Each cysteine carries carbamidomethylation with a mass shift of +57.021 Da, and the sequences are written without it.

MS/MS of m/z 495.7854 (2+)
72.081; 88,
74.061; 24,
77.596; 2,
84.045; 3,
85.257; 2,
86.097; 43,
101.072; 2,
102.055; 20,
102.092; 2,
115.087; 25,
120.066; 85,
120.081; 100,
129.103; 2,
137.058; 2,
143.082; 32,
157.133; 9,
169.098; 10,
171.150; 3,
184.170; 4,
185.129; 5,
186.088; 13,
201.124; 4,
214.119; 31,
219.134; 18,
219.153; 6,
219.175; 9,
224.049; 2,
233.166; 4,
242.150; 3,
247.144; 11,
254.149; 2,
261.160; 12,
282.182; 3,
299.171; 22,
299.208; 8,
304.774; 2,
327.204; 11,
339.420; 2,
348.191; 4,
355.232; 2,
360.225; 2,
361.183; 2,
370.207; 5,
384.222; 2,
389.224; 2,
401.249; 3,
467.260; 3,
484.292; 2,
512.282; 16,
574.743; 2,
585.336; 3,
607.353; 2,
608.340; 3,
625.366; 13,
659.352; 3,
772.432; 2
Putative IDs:
* AAALGQIFVT (secure)
Modified residues: none
Theoretical neutral mass: 989.5546 Da
Explained intensity: 89%
Bond coverage: 8 of 9
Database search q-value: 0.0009
Source protein: Adenosylhomocysteinase (BJF96_g5168, A0A2J8F7L7)
Location: 268-277
Species: Verticillium dahliae
Measured neutral mass: 989.556 Da
Termini: one end was not made by the enzyme
Residues the ladder does not order: none
Peak annotations:
ion	m/z
y1	120.066
y2	219.134
y5	607.353
b2	143.082
b3	214.119
b4	327.204
b5	384.222
b6	512.282
b7	625.366
b8	772.432
y1-H2O	102.055
y2-H2O	201.124
y3-H2O	348.191
b7-NH3	608.340
a2	115.087
a4	299.208
int(AL-CO)	157.133
int(AL)	185.129
int(GQ)	186.088
int(IF-CO)	233.166
int(QI)	242.150
int(FV)	247.144
int(IF)	261.160
int(LGQ)	299.171
int(ALGQ)	370.207
imm. V	72.081
imm. T	74.061
imm. Q-NH3	84.045
imm. L/I	86.097
imm. Q	101.072
imm. F	120.081

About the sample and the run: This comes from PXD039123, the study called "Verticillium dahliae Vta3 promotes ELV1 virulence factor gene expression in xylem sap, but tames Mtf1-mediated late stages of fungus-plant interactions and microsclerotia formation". The sample was sourced from Verticillium dahliae JR2. The study examines how the transcription factor Vta3 of the tomato wilt fungus Verticillium dahliae controls virulence genes and the regulator Mtf1. For proteomics, GFP-Trap pull-downs from the wild type, a free-GFP strain and a Vta3-GFP strain tested whether Mtf1 co-purifies with Vta3. Enzyme used for proteolysis: trypsin. For these measurements the instrument was Q Exactive HF. Fragments with a clear isotope pattern were recalculated as singly charged ions.